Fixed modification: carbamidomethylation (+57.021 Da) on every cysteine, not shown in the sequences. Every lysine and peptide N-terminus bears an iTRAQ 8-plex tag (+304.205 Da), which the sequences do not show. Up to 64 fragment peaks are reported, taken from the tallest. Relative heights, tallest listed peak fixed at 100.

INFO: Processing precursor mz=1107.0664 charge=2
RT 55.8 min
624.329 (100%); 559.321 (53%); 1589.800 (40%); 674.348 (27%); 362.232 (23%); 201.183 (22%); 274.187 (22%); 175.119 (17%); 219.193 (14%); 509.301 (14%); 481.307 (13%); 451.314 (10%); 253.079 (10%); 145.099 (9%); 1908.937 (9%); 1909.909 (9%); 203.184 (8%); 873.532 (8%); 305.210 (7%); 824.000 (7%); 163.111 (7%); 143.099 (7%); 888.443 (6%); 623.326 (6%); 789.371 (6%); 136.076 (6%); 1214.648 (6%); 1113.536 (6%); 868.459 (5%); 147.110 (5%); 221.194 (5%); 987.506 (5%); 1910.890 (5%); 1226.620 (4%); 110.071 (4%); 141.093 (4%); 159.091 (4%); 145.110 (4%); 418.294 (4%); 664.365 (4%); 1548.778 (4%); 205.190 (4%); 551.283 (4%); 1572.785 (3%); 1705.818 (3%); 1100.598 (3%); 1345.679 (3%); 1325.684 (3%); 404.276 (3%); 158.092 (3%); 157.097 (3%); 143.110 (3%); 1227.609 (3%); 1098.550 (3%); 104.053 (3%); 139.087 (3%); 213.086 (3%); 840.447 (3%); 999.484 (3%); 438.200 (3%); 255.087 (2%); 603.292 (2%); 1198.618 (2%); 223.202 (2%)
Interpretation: GFDPFMNLVVDDGVEVR
Reliability: high
Other contenders: n/a
Mods: only the fixed ones | Theoretical neutral mass: 2212.1141 Da | Precursor error: +1.9 ppm | Matched intensity: 64% | Bond coverage: 13 of 16 | Precursor neutral mass: 2212.118 Da
Ions assigned: 104.053 (Imm-M), 157.097 (GV internal), 158.092 (y1-NH3), 175.119 (y1), 213.086 (DP internal), 274.187 (y2), 362.232 (b1), 481.307 (a2), 509.301 (b2), 559.321 (y5), 603.292 (PFMNL internal), 624.329 (b3), 674.348 (y6), 789.371 (y7), 868.459 (b5), 888.443 (y8), 987.506 (y9), 999.484 (b6), 1098.550 (precursor-NH3++), 1100.598 (y10), 1113.536 (b7), 1198.618 (a8), 1214.648 (y11), 1226.620 (b8), 1325.684 (b9), 1345.679 (y12), 1572.785 (y14-NH3), 1589.800 (y14)

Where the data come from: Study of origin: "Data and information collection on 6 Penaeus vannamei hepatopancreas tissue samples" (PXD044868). Biological source: Penaeus vannamei. Recorded for this sample: material: hepatopancreas; treatment: white spot syndrome virus infection; time: 12 h post infection. Protease for the digest: trypsin. The spectra were recorded on Q Exactive HF.